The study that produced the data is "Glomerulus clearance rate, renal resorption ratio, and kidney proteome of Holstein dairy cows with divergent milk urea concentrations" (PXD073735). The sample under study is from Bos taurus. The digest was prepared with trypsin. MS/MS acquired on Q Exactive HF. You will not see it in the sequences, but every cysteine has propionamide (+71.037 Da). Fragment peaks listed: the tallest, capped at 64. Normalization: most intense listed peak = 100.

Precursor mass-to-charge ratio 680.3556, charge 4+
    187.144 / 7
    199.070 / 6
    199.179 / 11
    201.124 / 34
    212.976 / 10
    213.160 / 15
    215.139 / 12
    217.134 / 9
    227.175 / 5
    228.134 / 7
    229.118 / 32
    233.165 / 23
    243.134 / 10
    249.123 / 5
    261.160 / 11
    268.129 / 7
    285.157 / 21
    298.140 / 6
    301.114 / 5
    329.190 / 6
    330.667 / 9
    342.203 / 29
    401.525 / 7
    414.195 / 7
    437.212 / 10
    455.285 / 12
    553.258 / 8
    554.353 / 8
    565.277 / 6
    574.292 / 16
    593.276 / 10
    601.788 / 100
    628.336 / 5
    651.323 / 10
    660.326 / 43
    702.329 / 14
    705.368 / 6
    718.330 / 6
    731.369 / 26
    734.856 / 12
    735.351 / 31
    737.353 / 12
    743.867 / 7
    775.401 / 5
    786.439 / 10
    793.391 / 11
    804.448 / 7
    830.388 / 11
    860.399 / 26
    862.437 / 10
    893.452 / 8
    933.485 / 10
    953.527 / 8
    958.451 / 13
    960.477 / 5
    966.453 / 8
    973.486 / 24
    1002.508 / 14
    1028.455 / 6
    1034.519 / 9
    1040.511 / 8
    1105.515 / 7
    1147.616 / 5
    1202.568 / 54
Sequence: LFTETLVESLVQGVPFQQHQFDR (very high)
Modified residues: none; Molecular formula: C124H188N32O37; Calculated monoisotopic mass: 2717.3813 Da; Mass error: +4.4 ppm; Matched intensity: 57%; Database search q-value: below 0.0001; From protein: Alpha-N-acetylglucosaminidase (NAGLU, G3MXZ7); Residues: 677-699; Taxon: Bos taurus; Precursor neutral mass: 2717.393 Da
Peak assignments: 437.212 is y3 | 565.277 is y4 | 702.329 is y5 | 830.388 is y6 | 958.451 is y7 | 1105.515 is y8 | 553.258 is y8++ | 1202.568 is y9 | 601.788 is y9++ | 401.525 is y9+++ | 651.323 is y10++ | 743.867 is y12++ | 793.391 is y13++ | 893.452 is y15++ | 261.160 is b2 | 804.448 is b7 | 933.485 is b8 | 593.276 is y9-NH3++ | 734.856 is y12-H2O++ | 735.351 is y12-NH3++ | 574.292 is b5-H2O | 786.439 is b7-H2O | 1002.508 is b9-H2O | 233.165 is a2 | 187.144 is int(TL-CO) | 201.124 is int(SL) | 213.160 is int(LV) | 215.139 is int(TL) | 228.134 is int(VQ) | 249.123 is int(FT) | 285.157 is int(VQG)
Likely co-fragmented peptide: DILIVVGNEIIEAPMAWR, charge 3, m/z 680.37; its peaks: 229.118 is b2 | 342.203 is b3 | 455.285 is b4 | 554.353 is b5 | 660.326 is y5 | 731.369 is y6 | 953.527 is b9 | 973.486 is y8